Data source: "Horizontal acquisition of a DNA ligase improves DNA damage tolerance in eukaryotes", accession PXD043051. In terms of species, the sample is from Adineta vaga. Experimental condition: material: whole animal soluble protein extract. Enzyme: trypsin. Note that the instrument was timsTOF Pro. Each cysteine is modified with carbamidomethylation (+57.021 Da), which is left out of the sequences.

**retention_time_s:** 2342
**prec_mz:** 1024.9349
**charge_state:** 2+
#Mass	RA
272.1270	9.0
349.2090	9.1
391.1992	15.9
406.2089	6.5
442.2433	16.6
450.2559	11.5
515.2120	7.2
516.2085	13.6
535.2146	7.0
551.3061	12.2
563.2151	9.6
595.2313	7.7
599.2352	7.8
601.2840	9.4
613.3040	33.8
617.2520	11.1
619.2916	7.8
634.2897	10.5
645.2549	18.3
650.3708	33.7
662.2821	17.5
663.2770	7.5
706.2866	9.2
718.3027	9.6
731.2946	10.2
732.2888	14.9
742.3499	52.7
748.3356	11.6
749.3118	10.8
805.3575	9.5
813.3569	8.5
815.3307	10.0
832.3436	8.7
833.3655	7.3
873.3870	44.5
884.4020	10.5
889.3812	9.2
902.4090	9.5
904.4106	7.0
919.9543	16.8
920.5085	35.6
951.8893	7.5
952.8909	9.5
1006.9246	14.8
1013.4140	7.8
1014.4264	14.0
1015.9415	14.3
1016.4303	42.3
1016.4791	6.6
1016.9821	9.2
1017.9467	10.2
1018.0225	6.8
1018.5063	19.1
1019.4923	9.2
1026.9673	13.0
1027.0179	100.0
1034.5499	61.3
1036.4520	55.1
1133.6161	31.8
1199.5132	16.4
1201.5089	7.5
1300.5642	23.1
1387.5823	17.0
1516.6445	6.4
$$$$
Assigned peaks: 442.2433 = y_4, 613.3040 = y_6 +GN, 742.3499 = y_7 +E, 873.3870 = y_8 +M, 1036.4520 = y_9 +Y, 1199.5132 = y_10 +Y, 1300.5642 = y_11 +T, 1387.5823 = y_12 +S, 1516.6445 = y_13 +E, 889.3812 = y_15++ +FN, 272.1270 = b_3 +VGD, 662.2821 = b_6 +FNE, 749.3118 = b_7 +S, 1013.4140 = b_9 +TY, 951.8893 = b_17++, 516.2085 = b_5-NH3, 645.2549 = b_6-NH3, 731.2946 = b_7-H2O, 732.2888 = b_7-NH3, 832.3436 = b_8-H2O, 1015.9415 = p-H2O++, 1016.4303 = p-NH3++, 515.2120 = internal STYY
Likeliest peptide: VGDFNESTYYMEGNTGHK - near certain
Elemental formula: C88H125N23O32S
Calculated mass: 2047.8582 Da
Mass error: -1.4 ppm
Explained intensity: 42%
Bond coverage: 11 of 17
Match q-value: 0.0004